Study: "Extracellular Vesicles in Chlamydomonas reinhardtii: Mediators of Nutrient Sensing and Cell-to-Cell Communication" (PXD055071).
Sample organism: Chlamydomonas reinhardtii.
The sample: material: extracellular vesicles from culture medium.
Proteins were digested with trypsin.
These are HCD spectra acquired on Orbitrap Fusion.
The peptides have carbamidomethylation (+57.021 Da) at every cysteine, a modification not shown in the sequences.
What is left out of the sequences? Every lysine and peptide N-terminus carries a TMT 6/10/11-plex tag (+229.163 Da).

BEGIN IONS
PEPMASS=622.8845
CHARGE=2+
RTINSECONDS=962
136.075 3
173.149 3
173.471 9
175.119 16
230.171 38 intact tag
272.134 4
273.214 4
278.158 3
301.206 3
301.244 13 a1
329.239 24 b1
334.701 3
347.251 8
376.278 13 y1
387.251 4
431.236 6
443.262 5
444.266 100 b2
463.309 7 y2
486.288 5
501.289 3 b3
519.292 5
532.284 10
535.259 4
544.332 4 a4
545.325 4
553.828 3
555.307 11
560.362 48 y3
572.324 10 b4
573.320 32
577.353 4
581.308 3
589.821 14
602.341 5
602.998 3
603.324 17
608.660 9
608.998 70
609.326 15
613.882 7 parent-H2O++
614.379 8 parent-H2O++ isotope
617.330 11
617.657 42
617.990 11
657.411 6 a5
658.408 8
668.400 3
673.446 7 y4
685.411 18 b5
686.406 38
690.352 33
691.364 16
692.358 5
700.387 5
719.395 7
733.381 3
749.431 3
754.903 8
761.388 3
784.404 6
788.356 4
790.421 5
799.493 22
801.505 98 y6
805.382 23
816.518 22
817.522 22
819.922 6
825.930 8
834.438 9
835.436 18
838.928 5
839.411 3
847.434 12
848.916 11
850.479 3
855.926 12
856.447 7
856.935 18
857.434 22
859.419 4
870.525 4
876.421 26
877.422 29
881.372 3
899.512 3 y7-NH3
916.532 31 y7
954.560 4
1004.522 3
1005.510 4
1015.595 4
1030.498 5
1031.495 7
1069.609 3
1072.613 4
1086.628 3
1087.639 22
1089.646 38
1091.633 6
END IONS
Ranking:
1) VN(deam)GALPSK [firm]
Mods: deamidation on N2
Calculated mass: 1243.7542 Da
Precursor mass error: +0.2 ppm
Matched intensity: 33%
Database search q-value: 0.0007
Protein: EF-hand domain-containing protein (CHLRE_17g718900v5, A0A2K3CQ62)
Taxon: Chlamydomonas reinhardtii
Neutral mass: 1243.754 Da
Order not shown by the fragments: none